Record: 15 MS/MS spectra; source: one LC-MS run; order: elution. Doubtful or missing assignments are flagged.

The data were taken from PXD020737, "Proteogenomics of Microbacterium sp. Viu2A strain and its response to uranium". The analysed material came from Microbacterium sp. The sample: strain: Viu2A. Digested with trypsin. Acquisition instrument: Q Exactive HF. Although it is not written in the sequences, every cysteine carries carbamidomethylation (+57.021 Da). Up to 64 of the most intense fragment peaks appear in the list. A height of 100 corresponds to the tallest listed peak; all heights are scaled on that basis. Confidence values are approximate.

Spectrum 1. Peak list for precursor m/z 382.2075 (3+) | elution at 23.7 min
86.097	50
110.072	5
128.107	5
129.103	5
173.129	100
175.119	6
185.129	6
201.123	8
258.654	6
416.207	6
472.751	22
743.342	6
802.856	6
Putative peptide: SILADEGRQR
Estimated probability: 0.90
Marked peaks:
  175.12 y1
  258.65 y4²⁺
  416.21 y7²⁺
  472.75 y8²⁺
  201.12 b2
  743.34 y6-NH3
  173.13 a2
  185.13 internal-LA
  86.10 L/I immonium

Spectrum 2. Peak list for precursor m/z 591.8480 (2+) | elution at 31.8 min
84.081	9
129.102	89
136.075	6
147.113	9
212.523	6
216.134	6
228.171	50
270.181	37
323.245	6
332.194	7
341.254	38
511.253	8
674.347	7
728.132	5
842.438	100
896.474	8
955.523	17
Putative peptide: VKIPAGVADGQK
Estimated probability: 0.90
Marked peaks:
  147.11 y1
  332.19 y3
  674.35 y7
  842.44 y9
  955.52 y10
  228.17 b2
  341.25 b3
  129.10 y1-H2O
  323.25 b3-H2O
  511.25 internal-PAGVAD
  84.08 K-NH3 immonium

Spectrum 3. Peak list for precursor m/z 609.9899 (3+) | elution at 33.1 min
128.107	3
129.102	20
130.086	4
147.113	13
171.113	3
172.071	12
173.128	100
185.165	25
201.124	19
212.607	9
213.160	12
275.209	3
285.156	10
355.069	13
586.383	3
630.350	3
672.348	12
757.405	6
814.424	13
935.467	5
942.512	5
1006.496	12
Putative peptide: SLNGIDEENNRPTLKK
Estimated probability: 0.90
Marked peaks:
  147.11 y1
  275.21 y2
  586.38 y5
  672.35 y11²⁺
  757.41 y13²⁺
  814.42 y14²⁺
  201.12 b2
  129.10 y1-H2O
  130.09 y1-NH3
  173.13 a2
  171.11 internal-GI
  172.07 internal-NG
  285.16 internal-LNG

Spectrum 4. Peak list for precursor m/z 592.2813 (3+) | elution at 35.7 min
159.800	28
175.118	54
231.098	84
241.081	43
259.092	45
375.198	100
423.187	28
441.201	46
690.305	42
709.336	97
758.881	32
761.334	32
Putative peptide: EEVTAQRAEAEADAER
Estimated probability: 0.90
Marked peaks:
  175.12 y1
  375.20 y3
  690.31 y6
  761.33 y7
  709.34 y13²⁺
  259.09 b2
  241.08 b2-H2O
  441.20 b4-H2O
  231.10 a2

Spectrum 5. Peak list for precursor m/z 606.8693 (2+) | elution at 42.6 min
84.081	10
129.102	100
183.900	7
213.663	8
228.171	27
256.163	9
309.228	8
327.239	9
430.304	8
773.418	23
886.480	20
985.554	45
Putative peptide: VKVLGNGDIAVK
Estimated probability: 0.90
Marked peaks:
  430.30 y4
  773.42 y8
  985.55 y10
  228.17 b2
  327.24 b3
  129.10 y1-H2O
  309.23 b3-H2O
  84.08 K-NH3 immonium

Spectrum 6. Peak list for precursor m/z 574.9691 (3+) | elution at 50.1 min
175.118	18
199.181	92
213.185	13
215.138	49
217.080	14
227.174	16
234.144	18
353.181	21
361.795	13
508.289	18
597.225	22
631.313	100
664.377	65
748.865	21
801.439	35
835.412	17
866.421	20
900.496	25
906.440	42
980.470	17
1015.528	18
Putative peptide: LLSEAGHDVHGVVAYR
Estimated probability: 0.90
Marked peaks:
  175.12 y1
  508.29 y4
  664.38 y6
  801.44 y7
  900.50 y8
  1015.53 y9
  748.87 y14²⁺
  227.17 b2
  199.18 a2
  217.08 internal-SE

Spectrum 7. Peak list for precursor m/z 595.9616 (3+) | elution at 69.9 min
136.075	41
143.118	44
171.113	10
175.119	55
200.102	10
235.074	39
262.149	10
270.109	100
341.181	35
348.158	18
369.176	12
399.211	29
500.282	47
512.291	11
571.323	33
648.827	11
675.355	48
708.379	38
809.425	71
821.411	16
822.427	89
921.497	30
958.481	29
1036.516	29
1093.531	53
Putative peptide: M(+15.99)SLAAGADMITHAPLDR
Estimated probability: 0.99
Marked peaks:
  175.12 y1
  500.28 y4
  571.32 y5
  708.38 y6
  809.43 y7
  648.83 y12²⁺
  235.07 b2
  348.16 b3
  1036.52 y9-NH3
  200.10 internal-AAG

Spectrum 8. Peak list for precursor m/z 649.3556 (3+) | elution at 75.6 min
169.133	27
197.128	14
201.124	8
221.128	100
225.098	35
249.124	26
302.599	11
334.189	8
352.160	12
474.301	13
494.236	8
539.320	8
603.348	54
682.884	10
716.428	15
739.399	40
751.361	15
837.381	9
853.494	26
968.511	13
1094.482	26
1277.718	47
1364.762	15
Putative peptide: TFPVHSPVIDHIEVVTR
Estimated probability: 0.99
Marked peaks:
  474.30 y4
  603.35 y5
  716.43 y6
  853.49 y7
  968.51 y8
  1277.72 y11
  1364.76 y12
  682.88 y12²⁺
  249.12 b2
  221.13 a2
  169.13 internal-PV-CO
  197.13 internal-PV
  201.12 internal-VT
  225.10 internal-HS
  334.19 internal-PVH

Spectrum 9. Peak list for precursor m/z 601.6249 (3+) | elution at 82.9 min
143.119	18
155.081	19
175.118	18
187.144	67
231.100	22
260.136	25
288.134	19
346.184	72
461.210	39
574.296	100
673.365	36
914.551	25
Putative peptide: MEGPEITATEAVLDNGR
Estimated probability: 0.90
Marked peaks:
  175.12 y1
  346.18 y3
  461.21 y4
  574.30 y5
  673.37 y6
  155.08 internal-GP
  231.10 internal-TE

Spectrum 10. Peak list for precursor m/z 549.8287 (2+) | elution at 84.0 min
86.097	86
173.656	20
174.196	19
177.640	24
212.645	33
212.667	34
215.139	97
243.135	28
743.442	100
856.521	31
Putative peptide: ELLSLRVPTA
Estimated probability: 0.60
Marked peaks:
  743.44 y7
  856.52 y8
  243.14 b2
  215.14 a2
  86.10 L/I immonium

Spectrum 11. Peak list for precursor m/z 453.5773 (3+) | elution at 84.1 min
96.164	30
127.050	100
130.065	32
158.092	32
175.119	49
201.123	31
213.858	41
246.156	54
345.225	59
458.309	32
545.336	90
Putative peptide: GDLDRWASLVAR
Estimated probability: 0.90
Marked peaks:
  175.12 y1
  246.16 y2
  345.23 y3
  458.31 y4
  545.34 y5
  158.09 y1-NH3
  201.12 internal-SL

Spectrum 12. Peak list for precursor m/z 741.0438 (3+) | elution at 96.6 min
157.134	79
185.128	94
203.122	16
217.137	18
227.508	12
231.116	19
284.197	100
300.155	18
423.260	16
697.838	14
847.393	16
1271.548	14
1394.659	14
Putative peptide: AIVMIGEIGGDAEERAADYIK
Estimated probability: 0.90
Marked peaks:
  423.26 y3
  1394.66 y13
  697.84 y13²⁺
  847.39 y16²⁺
  185.13 b2
  284.20 b3
  157.13 a2
  203.12 internal-VM-CO
  231.12 internal-VM
  300.16 internal-IGE

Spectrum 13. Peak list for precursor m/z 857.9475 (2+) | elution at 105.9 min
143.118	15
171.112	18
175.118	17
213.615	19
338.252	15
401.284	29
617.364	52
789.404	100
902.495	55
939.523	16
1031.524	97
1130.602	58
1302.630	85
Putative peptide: GLLEGDVEIGDTDLLR
Estimated probability: 0.99
Marked peaks:
  175.12 y1
  401.28 y3
  617.36 y5
  789.40 y7
  902.50 y8
  1031.52 y9
  1130.60 y10
  1302.63 y12
  171.11 b2
  143.12 a2

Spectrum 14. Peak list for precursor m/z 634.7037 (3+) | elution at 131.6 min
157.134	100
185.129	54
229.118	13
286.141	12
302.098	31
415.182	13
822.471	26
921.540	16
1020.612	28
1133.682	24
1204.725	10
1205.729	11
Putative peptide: ALLDADVALVVVKEFTAK
Estimated probability: 0.90
Marked peaks:
  822.47 y7
  921.54 y8
  1020.61 y9
  1133.68 y10
  1204.73 y11
  185.13 b2
  157.13 a2
  229.12 internal-LD
  286.14 internal-ADV
  302.10 internal-DAD
  415.18 internal-LDAD
  1205.73 y11+i

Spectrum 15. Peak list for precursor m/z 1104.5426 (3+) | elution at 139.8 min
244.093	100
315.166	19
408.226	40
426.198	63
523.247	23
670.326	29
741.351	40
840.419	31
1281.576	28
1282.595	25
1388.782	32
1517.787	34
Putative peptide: DAGVTVIAYDRLIENTEAVDYYVAFDNFK
Estimated probability: 0.90
Marked peaks:
  408.23 y3
  523.25 y4
  670.33 y5
  741.35 y6
  840.42 y7
  1281.58 y10
  244.09 b3
  426.20 b5-H2O